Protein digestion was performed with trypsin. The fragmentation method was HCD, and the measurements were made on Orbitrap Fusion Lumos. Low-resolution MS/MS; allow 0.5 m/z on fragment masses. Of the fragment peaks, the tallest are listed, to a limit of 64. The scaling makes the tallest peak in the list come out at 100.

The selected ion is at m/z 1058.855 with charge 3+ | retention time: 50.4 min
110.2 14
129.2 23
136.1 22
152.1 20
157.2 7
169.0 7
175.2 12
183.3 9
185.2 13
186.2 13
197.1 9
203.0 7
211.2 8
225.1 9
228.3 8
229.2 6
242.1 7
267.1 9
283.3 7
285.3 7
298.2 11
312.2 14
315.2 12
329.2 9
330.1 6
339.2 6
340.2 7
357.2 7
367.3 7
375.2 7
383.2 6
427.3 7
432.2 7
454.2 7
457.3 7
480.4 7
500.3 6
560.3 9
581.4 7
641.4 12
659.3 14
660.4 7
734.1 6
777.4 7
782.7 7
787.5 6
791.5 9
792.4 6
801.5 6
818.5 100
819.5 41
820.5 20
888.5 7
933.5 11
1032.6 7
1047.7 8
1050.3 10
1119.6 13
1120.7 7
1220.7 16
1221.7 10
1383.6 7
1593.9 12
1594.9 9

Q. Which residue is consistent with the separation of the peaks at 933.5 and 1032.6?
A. They sit 99.1 apart, and that matches valine (V) (residue mass 99.1).

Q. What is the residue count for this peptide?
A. It contains 30 residues.

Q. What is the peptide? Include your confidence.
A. DSGDGKVQTLGAVEHSPLYTSVDPLQSMSR
How sure: 99%

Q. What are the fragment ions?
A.
  110.2 imm H
  136.1 imm Y
  157.2 y1-H2O
  175.2 y1
  197.1 y3²⁺
  203.0 b2
  242.1 b3-H2O
  357.2 b4-H2O
  432.2 b5
  480.4 y4
  560.3 b6
  641.4 b7-H2O
  659.3 b7
  660.4 b7 13C
  787.5 b8
  791.5 b16²⁺
  801.5 y7-NH3
  818.5 y7
  819.5 y7 13C
  888.5 b9
  933.5 y8
  1032.6 y9
  1050.3 y19-H2O²⁺
  1119.6 y10
  1120.7 y10 13C
  1220.7 y11
  1221.7 y11 13C
  1383.6 y12
  1593.9 y14
  1594.9 y14 13C

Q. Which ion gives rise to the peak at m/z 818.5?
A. For m/z 818.5, the assignment is y7: the last 7 residues (PLQSMSR), charge 1+.

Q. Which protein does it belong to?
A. Metalloprotease TldD (tldD, P0AGG8), residues 102 to 131.

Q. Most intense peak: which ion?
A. The peak at m/z 818.5 comes from y7, that is, the last 7 residues (PLQSMSR), charge 1+.